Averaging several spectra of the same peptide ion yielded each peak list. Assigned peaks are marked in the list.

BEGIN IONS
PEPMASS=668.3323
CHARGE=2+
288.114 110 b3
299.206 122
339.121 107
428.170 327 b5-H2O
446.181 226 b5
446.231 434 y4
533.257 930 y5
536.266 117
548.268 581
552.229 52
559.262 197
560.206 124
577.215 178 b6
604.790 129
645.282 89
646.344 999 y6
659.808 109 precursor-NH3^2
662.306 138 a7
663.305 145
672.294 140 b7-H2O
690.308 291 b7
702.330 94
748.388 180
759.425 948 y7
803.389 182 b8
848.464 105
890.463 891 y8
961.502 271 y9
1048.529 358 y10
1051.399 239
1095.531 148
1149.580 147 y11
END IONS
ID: GETSAMLLSPSSR (prob. 0.99)
Calculated monoisotopic mass: 1334.6500 Da | Cleavages seen: 8 of 12

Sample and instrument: Species of origin: Zea mays. Ion dissociation was performed by CID.